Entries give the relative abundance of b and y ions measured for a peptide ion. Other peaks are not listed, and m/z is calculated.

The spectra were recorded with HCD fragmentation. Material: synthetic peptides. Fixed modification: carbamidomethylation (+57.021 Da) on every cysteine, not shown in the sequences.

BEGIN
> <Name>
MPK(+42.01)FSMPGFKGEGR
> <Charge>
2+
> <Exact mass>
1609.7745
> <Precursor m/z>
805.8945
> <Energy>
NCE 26
        MZ  INTENSITY assignment
   232.140        140         y2
   399.206        460         b3
   418.204        100         y4
   546.274        240         b4
   633.307        150         b5
   691.848        210      y12++
   740.374        999      y13++
   764.347        140         b6
   847.442        799         y8
   978.483        210         y9
  1065.515        509        y10
  1212.583        440        y11
  1382.688        150        y12
END

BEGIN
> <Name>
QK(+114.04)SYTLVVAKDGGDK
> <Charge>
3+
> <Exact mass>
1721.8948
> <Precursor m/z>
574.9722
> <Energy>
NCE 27
        MZ  INTENSITY assignment
   147.113        130         y1
   262.140         20         y2
   310.156         50       y6++
   319.161         10         y3
   345.674        130       y7++
   361.677         10       b5++
   371.204         50         b2
   376.183        200         y4
   395.209        400       y8++
   418.219         50       b6++
   444.743        250       y9++
   458.236         30         b3
   467.753         80       b7++
   491.210        220         y5
   501.285         60      y10++
   517.287         30       b8++
   551.809        100      y11++
   619.305        300         y6
   621.299         20         b4
   633.340        110      y12++
   674.367         30      b11++
   676.856        500      y13++
   690.342        789         y7
   722.347         90         b5
   731.388         20      b13++
   788.902         40      b14++
   789.410        999         y8
   797.925         50      y14++
   835.431        250         b6
   888.479        270         y9
   934.499        130         b7
  1033.568         20         b8
  1102.610         20        y11
END

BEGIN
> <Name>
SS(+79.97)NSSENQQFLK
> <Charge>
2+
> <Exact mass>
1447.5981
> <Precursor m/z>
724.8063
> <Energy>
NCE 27
        MZ  INTENSITY assignment
   147.113        260         y1
   255.038         30         b2
   260.197        190         y2
   369.081         50         b3
   407.265        240         y3
   456.113         60         b4
   535.324        150         y4
   540.770         40       y9++
   597.791         50      y10++
   663.382        120         y5
   777.425        330         y6
   906.468        310         y7
   914.289         10         b8
   993.500        500         y8
  1042.347         10         b9
  1080.532        999         y9
  1194.575         40        y10
END

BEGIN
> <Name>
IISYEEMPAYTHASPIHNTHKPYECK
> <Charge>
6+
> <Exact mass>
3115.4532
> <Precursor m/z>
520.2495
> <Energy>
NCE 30
        MZ  INTENSITY assignment
   147.113        140         y1
   227.175        210         b2
   307.143        450         y2
   314.207        140         b3
   321.157        230      y7+++
   348.655        300       y5++
   412.702         40       y6++
   436.186         70         y3
   438.540         30     y10+++
   508.586        160     y12+++
   531.755        140       y8++
   537.596         80     y13+++
   561.275         90     y14+++
   588.777        160       y9++
   599.249         90         y4
   606.313        160         b5
   606.962        140     y15+++
   640.644        170     y16+++
   657.306        290      y10++
   694.999        250     y17+++
   696.302        999         y5
   713.848         70      y11++
   718.678        310     y18+++
   719.342        320     b19+++
   735.356        320         b6
   751.029        310     y19+++
   762.375        509      y12++
   805.891        240      y13++
   824.397        130         y6
   841.409        280      y14++
   909.939         80      y15++
   961.456        100         y7
  1062.504         40         y8
  1176.547         60         y9
END

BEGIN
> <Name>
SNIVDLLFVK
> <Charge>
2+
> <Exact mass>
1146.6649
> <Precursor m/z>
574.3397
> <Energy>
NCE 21
        MZ  INTENSITY assignment
   147.113         70         y1
   202.082        879         b2
   246.181         70         y2
   315.166        470         b3
   393.250        140         y3
   414.235        130         b4
   473.802        100       y8++
   506.334         60         y4
   619.418        120         y5
   734.445        649         y6
   833.513        999         y7
   946.597        490         y8
  1001.567         50         b9
END

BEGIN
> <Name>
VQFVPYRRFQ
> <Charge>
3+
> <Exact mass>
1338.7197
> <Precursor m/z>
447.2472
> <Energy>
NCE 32
        MZ  INTENSITY assignment
   147.076        210         y1
   228.134        100         b2
   375.203         80         b3
   433.735        220       y6++
   483.269        170       y7++
   556.804        999       y8++
   620.833        689       y9++
   866.463        130         y6
END

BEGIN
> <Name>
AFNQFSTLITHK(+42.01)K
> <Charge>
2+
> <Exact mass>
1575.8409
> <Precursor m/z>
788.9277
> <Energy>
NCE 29
        MZ  INTENSITY assignment
   147.113         60         y1
   219.113        270         b2
   317.218        220         y2
   333.156        180         b3
   454.277        270         y3
   461.214        230         b4
   555.325        509         y4
   558.824         50       y9++
   608.283        150         b5
   622.854        100      y10++
   668.409        300         y5
   679.875        539      y11++
   753.409        110      y12++
   781.493        220         y6
   882.541        290         y7
   969.573        999         y8
  1116.641        739         y9
  1244.700        190        y10
  1358.743        140        y11
  1430.743         30        b12
END

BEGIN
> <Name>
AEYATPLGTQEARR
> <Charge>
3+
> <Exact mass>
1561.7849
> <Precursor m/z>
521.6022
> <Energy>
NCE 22
        MZ  INTENSITY assignment
   201.087        230         b2
   364.150         50         b3
   435.187         20         b4
   514.286        220       y9++
   536.235         10         b5
   564.810        190      y10++
   600.328        310      y11++
   681.860        999      y12++
   746.372         30         b7
END

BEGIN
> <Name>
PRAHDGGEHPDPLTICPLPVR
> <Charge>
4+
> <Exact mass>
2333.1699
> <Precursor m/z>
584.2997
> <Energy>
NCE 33
        MZ  INTENSITY assignment
   175.119        110         y1
   186.124         20       y3++
   212.107         10      b6+++
   291.192         60       y5++
   371.240        230         y3
   390.508         80     b11+++
   422.859         20     b12+++
   478.273        100       y8++
   479.218        100       b9++
   484.324         60         y4
   494.236         20     b14+++
   577.284        110         b5
   581.377        999         y5
   585.258        659      b11++
   633.784         80      b12++
   690.326        200      b13++
   691.327        100         b7
   740.850        210      b14++
   741.408        300         y6
   797.392        120      b15++
   820.370         70         b8
   854.492         40         y7
   957.429        140         b9
  1169.508         80        b11
END

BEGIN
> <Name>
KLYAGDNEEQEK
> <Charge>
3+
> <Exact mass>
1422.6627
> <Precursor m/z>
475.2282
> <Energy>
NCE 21
        MZ  INTENSITY assignment
   147.113        420         y1
   238.647         30       b4++
   242.186        250         b2
   267.132         40       y4++
   267.158         70       b5++
   276.155        330         y2
   324.671        130       b6++
   331.653         80       y5++
   381.693        100       b7++
   388.675        360       y6++
   404.214        649         y3
   405.250        709         b3
   446.214        360       b8++
   476.287        829         b4
   510.217         80       y9++
   510.735        110       b9++
   591.749         60      y10++
   639.286         60      b11++
   648.335        999         b6
   662.299        659         y5
   762.378        549         b7
   776.342        230         y6
   891.421        170         b8
   948.391         30         y8
  1020.463         60         b9
END